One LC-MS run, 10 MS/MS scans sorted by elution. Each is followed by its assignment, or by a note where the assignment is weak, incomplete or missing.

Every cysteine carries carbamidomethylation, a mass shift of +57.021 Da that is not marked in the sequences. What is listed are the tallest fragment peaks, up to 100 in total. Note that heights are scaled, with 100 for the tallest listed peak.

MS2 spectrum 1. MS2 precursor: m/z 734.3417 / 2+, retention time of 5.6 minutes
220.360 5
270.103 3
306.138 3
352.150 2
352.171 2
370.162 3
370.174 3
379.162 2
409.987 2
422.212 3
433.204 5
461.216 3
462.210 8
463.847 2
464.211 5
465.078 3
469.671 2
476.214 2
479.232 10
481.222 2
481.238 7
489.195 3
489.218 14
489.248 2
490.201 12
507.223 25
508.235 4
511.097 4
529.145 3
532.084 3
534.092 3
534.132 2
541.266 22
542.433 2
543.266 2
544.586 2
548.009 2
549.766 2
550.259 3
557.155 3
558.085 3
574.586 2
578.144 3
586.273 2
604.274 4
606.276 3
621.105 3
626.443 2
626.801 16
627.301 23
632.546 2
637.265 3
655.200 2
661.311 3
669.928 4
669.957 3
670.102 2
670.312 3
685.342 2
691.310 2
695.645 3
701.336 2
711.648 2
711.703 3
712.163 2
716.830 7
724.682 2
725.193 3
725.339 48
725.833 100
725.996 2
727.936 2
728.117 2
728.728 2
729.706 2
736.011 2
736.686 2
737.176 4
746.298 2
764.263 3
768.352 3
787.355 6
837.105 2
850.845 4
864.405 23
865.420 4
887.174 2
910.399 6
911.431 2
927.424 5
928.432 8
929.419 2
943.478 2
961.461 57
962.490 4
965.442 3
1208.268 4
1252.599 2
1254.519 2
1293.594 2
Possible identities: {"QSPGHPPPEPGPDR": 0.99}
Calculated monoisotopic mass: 1466.6902 Da; Bonds covered: 8 of 13; Measured neutral mass: 1466.669 Da
Annotation: b4 at 370.174 | b9++ at 464.211 | a5 at 479.232 | y9++ at 481.238 | b5-H2O at 489.218 | b5-NH3 at 490.201 | b5 at 507.223 | y5 at 541.266 | y10++ at 549.766 | b6-H2O at 586.273 | b6 at 604.274 | y12++ at 626.801 | y12++ iso1 at 627.301 | y13-H2O++ at 661.311 | y6 at 670.312 | b7 at 701.336 | precursor-H2O++ at 725.339 | precursor-NH3++ at 725.833 | y8 at 864.405 | b9-NH3 at 910.399 | b9 at 927.424 | y9-H2O at 943.478 | y9 at 961.461 | y12 at 1252.599 | b13 at 1293.594

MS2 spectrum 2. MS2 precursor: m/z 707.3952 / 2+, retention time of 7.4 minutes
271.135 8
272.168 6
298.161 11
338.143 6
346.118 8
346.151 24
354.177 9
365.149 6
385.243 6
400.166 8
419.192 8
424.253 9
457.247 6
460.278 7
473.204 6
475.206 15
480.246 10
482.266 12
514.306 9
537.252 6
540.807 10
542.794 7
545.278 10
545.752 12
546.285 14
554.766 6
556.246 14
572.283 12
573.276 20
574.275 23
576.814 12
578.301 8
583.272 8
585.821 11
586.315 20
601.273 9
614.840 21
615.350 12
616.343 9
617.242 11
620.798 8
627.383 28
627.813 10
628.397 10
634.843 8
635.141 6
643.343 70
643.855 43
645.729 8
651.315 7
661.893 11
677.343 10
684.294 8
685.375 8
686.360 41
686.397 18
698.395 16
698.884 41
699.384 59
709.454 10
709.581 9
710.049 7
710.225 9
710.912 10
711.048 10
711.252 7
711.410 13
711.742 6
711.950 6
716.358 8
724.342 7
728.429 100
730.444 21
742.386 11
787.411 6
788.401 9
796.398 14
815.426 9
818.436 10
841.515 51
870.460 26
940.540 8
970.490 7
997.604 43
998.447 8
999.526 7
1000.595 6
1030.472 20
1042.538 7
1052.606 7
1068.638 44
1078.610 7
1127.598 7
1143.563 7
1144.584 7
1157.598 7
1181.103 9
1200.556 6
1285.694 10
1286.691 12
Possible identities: {"KGCAGVITLNRPK": 0.99}
Calculated monoisotopic mass: 1412.7922 Da; Bonds covered: 9 of 12; Measured neutral mass: 1412.776 Da
Annotation: b3 at 346.151 | b4-NH3 at 400.166 | y4 at 514.306 | a6 at 545.278 | b6-NH3 at 556.246 | b6 at 573.276 | b11-H2O++ at 576.814 | b11++ at 585.821 | y11++ at 614.840 | y5 at 627.383 | y12-NH3++ at 634.843 | y12++ at 643.343 | b7 at 686.360 | precursor-H2O++ at 698.395 | precursor-NH3++ at 698.884 | precursor-NH3++ iso1 at 699.384 | y6-NH3 at 711.410 | y6 at 728.429 | b8 at 787.411 | y7 at 841.515 | y9 at 997.604 | y10 at 1068.638 | y12 at 1285.694 | y12 iso1 at 1286.691

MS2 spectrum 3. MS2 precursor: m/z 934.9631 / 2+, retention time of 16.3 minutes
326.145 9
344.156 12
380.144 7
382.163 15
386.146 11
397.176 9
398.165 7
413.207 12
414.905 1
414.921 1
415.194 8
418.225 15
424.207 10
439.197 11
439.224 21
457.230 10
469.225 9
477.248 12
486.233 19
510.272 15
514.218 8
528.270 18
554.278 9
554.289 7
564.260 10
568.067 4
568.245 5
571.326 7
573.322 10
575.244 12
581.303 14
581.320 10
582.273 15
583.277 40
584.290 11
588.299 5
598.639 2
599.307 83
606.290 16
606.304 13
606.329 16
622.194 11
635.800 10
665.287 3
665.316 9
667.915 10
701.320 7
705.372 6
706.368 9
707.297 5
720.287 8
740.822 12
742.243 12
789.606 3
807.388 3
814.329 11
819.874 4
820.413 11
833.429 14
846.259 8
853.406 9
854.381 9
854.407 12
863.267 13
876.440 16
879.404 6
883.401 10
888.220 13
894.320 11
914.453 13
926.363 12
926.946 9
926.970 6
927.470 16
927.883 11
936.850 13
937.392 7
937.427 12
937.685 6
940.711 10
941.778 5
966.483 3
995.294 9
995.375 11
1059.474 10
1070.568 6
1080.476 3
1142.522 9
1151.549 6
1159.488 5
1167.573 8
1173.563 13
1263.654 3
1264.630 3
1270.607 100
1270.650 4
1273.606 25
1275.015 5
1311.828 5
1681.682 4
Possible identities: {"AASANALPPQDQVSTPSSK": 0.98}
Calculated monoisotopic mass: 1867.9276 Da; Bonds covered: 9 of 18; Measured neutral mass: 1867.912 Da
Annotation: int(ASAN) at 344.156 | b5-H2O at 397.176 | b5-NH3 at 398.165 | b5 at 415.194 | y4 at 418.225 | b6 at 486.233 | b7-H2O at 581.303 | b7-NH3 at 582.273 | y6-H2O at 588.299 | b7 at 599.307 | y6 at 606.304 | int(PPQDQV) at 665.316 | y7 at 705.372 | y16++ at 820.413 | y8 at 833.429 | y10-NH3 at 1059.474 | y11 at 1173.563 | y12 at 1270.607

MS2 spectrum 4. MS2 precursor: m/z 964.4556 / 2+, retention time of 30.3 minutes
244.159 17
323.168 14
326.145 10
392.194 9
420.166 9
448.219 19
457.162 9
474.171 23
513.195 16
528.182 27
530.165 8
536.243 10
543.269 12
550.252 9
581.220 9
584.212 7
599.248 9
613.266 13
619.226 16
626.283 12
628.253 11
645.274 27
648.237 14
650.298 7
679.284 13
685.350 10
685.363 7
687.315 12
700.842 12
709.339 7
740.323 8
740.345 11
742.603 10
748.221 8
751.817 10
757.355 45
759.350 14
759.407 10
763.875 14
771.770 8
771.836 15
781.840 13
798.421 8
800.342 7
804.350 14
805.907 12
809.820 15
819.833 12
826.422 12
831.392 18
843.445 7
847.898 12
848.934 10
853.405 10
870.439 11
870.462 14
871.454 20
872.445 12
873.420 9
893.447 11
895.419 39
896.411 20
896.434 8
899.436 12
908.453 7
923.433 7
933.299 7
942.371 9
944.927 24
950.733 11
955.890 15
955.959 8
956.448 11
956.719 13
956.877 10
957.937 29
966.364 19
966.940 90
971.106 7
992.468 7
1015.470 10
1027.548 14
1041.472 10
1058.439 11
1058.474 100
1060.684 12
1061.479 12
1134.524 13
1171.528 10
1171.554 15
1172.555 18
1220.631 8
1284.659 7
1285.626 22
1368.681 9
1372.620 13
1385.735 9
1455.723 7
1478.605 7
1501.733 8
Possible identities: {"ANQCAVLIYTSGTTGM(+15.99)PK": 0.90}
Calculated monoisotopic mass: 1926.9179 Da; Bonds covered: 7 of 17; Measured neutral mass: 1926.897 Da
Annotation: y2 at 244.159 | y4 at 448.219 | b4 at 474.171 | b5-NH3 at 528.182 | b7-NH3 at 740.345 | b7 at 757.355 | b8-NH3 at 853.405 | b8 at 870.439 | y9 at 895.419 | precursor-NH3++ at 955.959 | y10 at 1058.474 | y11 at 1171.554 | y11 iso1 at 1172.555 | y12 at 1284.659

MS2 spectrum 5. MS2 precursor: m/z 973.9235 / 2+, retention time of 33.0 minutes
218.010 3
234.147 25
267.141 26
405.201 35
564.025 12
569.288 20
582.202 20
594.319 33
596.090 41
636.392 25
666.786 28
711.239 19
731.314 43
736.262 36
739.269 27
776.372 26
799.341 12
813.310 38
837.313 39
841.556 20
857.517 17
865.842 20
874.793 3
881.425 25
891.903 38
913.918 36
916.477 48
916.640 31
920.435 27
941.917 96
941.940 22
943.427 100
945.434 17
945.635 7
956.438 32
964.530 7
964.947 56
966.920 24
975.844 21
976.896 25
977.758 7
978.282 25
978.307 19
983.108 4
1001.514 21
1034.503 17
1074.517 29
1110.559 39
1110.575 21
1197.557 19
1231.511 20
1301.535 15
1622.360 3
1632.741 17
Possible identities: {"GEM(+15.99)M(+15.99)DLQHGSLFFSTSK": 0.90}
Calculated monoisotopic mass: 1945.8550 Da; Bonds covered: 6 of 16; Measured neutral mass: 1945.832 Da
Annotation: y2 at 234.147 | y4-NH3 at 405.201 | y5 at 569.288 | b7 at 837.313 | y8 at 916.477 | precursor-CH4SO++ at 941.940 | y16++ at 945.434 | y10 at 1110.559 | b11 at 1231.511

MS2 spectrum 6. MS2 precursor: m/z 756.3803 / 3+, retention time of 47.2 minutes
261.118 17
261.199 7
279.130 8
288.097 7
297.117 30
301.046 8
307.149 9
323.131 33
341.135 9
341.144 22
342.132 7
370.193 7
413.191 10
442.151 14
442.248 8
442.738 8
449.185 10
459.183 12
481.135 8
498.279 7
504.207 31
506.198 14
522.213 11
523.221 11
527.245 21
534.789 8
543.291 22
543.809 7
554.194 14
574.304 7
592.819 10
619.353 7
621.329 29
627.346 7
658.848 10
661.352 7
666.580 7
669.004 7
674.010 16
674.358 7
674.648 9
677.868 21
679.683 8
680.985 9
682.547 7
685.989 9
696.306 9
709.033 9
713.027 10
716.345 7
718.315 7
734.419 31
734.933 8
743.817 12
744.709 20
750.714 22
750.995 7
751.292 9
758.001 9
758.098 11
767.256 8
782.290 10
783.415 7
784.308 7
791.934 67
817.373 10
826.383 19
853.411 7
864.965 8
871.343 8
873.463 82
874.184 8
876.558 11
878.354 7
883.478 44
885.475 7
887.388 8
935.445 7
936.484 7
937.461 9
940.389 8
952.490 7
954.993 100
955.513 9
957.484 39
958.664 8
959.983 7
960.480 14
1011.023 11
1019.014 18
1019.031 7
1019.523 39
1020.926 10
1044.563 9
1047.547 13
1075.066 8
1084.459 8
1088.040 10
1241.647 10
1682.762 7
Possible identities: {"ETQYYDILGVKPSASPEEIK": 0.90}
Calculated monoisotopic mass: 2266.1369 Da; Bonds covered: 10 of 19; Measured neutral mass: 2266.119 Da
Annotation: b3-H2O at 341.144 | b3-NH3 at 342.132 | b4-H2O at 504.207 | b4 at 522.213 | y10-NH3++ at 534.789 | y10++ at 543.291 | y11++ at 592.819 | y12++ at 621.329 | y13++ at 677.868 | y18+++ at 679.683 | y14++ at 734.419 | precursor-NH3+++ at 750.714 | b6-H2O at 782.290 | y15-NH3++ at 783.415 | y15++ at 791.934 | y16-NH3++ at 864.965 | y16++ at 873.463 | y17++ at 954.993 | y9 at 957.484 | y18++ at 1019.031 | y12 at 1241.647

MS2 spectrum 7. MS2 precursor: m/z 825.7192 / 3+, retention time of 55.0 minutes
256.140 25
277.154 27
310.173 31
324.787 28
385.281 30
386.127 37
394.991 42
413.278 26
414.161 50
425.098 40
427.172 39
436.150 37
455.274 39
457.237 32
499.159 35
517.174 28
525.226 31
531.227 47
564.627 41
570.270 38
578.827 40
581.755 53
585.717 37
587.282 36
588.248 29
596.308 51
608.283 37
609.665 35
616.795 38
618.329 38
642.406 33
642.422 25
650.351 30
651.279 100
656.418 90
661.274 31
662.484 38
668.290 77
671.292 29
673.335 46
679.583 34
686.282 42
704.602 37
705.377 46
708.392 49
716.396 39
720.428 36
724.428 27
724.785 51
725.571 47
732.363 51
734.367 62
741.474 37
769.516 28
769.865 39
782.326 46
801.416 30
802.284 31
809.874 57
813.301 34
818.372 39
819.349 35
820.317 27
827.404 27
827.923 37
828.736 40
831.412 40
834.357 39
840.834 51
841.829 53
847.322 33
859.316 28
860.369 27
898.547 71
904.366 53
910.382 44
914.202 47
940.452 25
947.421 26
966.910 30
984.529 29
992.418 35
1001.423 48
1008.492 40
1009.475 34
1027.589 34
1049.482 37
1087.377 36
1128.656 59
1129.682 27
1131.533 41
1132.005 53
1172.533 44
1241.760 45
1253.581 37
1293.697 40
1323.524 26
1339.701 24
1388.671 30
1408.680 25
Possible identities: {"LTDMERGEEEEEEELITVVPK": 0.90}
Calculated monoisotopic mass: 2474.1734 Da; Bonds covered: 7 of 20; Measured neutral mass: 2474.136 Da
Annotation: b9++ at 531.227 | y10++ at 578.827 | b11-H2O++ at 651.279 | y6 at 656.418 | b12++ at 724.785 | y7 at 769.516 | y8 at 898.547 | b15++ at 910.382 | b16++ at 966.910 | y9 at 1027.589 | y20-H2O++ at 1172.533

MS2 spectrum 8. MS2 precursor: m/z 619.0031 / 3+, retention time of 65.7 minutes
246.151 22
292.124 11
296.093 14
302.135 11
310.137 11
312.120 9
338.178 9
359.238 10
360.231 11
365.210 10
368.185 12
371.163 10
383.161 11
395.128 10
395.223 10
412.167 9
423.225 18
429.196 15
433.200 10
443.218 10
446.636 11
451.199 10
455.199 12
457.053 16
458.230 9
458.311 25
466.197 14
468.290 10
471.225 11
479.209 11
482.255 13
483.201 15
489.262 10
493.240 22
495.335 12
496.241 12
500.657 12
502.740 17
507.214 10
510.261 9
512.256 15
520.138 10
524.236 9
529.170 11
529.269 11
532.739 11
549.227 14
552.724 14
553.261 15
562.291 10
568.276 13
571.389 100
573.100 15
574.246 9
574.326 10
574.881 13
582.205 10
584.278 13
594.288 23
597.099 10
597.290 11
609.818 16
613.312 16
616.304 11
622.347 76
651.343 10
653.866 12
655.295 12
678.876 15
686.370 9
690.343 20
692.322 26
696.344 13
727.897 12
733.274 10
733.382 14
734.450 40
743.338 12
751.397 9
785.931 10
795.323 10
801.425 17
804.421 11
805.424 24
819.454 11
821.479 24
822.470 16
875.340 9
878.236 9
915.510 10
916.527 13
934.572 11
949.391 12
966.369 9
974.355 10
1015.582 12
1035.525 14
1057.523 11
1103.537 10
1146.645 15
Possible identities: {"AANNGALPPDLSYIVLAR": 0.99}
Calculated monoisotopic mass: 1853.9999 Da; Bonds covered: 10 of 17; Measured neutral mass: 1853.987 Da
Annotation: y2 at 246.151 | int(PPD) at 310.137 | y3 at 359.238 | b4 at 371.163 | y4 at 458.311 | int(DLSY) at 479.209 | y5 at 571.389 | b7-H2O at 594.288 | y11++ at 622.347 | b8-NH3 at 692.322 | y6 at 734.450 | y7 at 821.479 | y8 at 934.572 | b12-H2O at 1103.537 | y10 at 1146.645

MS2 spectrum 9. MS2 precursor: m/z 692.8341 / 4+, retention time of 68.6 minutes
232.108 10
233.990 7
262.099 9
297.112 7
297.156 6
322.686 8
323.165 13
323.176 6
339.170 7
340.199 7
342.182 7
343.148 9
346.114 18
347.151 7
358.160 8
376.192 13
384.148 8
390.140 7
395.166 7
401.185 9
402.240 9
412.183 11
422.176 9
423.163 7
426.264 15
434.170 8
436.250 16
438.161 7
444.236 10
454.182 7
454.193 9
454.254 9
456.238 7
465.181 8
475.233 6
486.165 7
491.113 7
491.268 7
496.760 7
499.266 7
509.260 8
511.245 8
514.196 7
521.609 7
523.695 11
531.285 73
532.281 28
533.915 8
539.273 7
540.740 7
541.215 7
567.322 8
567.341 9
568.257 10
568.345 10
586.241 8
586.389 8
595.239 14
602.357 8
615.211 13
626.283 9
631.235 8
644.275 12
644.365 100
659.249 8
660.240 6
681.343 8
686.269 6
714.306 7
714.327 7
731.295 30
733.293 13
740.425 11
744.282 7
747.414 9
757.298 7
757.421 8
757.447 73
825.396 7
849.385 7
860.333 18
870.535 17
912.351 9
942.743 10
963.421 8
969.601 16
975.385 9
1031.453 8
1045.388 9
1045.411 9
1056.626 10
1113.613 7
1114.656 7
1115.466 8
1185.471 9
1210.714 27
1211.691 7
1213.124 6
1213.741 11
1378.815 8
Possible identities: {"DCVGAEVENACANPAPGSVILLENLR": 0.90}
Calculated monoisotopic mass: 2767.3269 Da; Bonds covered: 11 of 25; Measured neutral mass: 2767.307 Da
Annotation: y5++ at 322.686 | int(PAPG) at 323.165 | int(NAC) at 346.114 | y3 at 402.240 | y4 at 531.285 | int(PGSVIL) at 567.341 | y5 at 644.365 | b7 at 731.295 | y6-NH3 at 740.425 | y6 at 757.447 | b8 at 860.333 | y7 at 870.535 | y8 at 969.601 | b10 at 1045.411 | y9 at 1056.626 | y11 at 1210.714

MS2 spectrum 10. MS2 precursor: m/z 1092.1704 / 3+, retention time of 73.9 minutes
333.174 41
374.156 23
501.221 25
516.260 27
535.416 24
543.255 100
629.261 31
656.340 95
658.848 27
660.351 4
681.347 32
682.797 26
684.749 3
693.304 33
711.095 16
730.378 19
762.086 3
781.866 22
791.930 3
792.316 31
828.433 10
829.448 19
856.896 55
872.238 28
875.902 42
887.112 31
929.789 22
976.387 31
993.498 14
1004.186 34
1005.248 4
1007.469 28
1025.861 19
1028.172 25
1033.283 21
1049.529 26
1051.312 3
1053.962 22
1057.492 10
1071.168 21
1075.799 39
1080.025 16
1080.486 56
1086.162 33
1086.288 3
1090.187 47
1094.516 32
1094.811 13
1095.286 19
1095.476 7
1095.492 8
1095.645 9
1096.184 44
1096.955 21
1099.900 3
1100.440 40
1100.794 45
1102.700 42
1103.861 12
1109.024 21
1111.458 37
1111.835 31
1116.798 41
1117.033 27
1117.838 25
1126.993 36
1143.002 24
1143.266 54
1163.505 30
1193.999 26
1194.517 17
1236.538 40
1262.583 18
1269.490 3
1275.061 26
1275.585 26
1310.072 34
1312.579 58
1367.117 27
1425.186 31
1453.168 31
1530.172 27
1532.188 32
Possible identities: {"GPM(+15.99)AGILAYTEDEVVSTDFVGDSHSSIFDAK": 0.60}
Measured neutral mass: 3273.489 Da
Annotation: y3 at 333.174 | b6 at 543.255 | b7 at 656.340 | y16++ at 856.896 | precursor-H2O+++ at 1086.162 | y11 at 1163.505 | y12 at 1262.583 | y24++ at 1310.072

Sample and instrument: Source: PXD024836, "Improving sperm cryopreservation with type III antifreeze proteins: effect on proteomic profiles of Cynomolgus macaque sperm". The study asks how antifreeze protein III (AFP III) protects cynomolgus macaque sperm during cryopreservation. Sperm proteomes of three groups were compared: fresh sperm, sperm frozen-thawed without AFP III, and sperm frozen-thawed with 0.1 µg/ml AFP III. Conditions of this sample: organism: Macaca fascicularis; material: sperm. Proteolysis: trypsin. The instrument was timsTOF Pro.